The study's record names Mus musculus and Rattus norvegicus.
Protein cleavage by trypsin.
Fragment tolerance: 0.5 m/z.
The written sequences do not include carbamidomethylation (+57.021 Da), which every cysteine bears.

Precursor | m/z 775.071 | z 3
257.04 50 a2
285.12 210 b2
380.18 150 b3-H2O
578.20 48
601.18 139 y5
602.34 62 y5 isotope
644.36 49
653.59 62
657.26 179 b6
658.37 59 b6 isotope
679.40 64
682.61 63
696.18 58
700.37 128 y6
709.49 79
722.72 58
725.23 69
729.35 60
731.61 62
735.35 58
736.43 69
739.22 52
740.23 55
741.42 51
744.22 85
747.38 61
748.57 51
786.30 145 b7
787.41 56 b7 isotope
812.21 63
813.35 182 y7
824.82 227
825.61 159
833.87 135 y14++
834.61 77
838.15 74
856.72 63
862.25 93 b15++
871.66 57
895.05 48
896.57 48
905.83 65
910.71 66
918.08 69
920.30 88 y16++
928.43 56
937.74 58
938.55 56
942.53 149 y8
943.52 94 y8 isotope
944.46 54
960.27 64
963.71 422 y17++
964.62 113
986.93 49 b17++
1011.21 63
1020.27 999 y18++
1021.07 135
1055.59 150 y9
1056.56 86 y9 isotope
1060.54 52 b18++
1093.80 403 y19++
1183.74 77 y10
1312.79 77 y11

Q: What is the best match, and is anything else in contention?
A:
1. HFISGDEPKEKLELVSYFGK - very high

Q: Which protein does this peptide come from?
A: 2',3'-cyclic-nucleotide 3'-phosphodiesterase (Cnp, P16330, Mus musculus), residues 224 to 243.

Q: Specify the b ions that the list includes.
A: b2, b6, b7, b15, b17 and b18.